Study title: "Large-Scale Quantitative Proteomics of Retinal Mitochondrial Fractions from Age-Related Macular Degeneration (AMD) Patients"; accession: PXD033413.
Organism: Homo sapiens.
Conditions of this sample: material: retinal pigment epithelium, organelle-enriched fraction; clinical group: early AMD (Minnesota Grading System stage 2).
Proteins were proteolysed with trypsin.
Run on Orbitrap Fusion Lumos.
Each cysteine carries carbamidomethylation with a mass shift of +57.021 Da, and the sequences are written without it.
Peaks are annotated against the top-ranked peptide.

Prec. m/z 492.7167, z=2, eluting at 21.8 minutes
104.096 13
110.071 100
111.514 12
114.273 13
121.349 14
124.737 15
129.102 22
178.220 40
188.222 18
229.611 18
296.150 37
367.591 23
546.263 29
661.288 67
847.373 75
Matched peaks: 546.263 = y4+ | 661.288 = y5+ +D | 847.373 = y6+ +W | 296.150 = a2+ | 110.071 = imm H
Candidates:
  HWDQNER (confidence 0.99)
Modified residues: none; Calculated mass: 983.4209 Da; Intensity explained: 62%; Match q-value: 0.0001; Source protein: Amino acid transporter heavy chain SLC3A2 (SLC3A2, P08195); Protein's organism: Homo sapiens; Observed mass: 983.419 Da; Order taken from the database: Q4-R7